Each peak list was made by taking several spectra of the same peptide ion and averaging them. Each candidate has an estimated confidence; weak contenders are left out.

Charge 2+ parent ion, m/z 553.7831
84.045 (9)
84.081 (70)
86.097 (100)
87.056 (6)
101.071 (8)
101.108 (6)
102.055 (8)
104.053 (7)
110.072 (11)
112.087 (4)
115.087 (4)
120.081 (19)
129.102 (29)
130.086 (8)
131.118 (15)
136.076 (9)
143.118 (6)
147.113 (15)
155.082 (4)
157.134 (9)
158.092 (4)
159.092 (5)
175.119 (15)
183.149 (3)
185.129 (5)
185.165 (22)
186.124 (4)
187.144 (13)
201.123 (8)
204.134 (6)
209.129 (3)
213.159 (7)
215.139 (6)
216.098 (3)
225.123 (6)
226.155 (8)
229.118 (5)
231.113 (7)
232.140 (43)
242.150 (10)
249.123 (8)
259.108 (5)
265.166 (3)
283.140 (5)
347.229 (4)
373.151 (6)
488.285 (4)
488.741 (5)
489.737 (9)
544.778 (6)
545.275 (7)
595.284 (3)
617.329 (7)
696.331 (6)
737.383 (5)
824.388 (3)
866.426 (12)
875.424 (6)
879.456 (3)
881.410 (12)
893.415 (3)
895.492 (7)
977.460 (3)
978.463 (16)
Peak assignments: 84.081: imm(K-17), 232.140: y2, 120.081: imm(F), 978.463: y9, 175.119: y1, 881.410: y8, 489.737: y9^2, 84.045: imm(Q-17), 101.071: imm(Q), 226.155: b2, 545.275: precursor-17^2, 544.778: precursor-18^2, 696.331: y6, 101.108: a1, 875.424: b8, 283.140: internal PGQ, 158.092: y1-17, 112.087: imm(R-17), 209.129: b2-17, 265.166: b3-18, 824.388: y7, 595.284: y5
Call: KPGQTTFDGR (prob. 0.99)
Mods: none
Chemical formula: C47H75N15O16
Calculated mass: 1105.5516 Da
Share of listed intensity explained: 39%
Source protein: NADH-quinone oxidoreductase subunit E (nuoE, P0AFD1)
Protein positions: 116-125

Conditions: The analysed material came from Escherichia coli. The fragments were produced by HCD.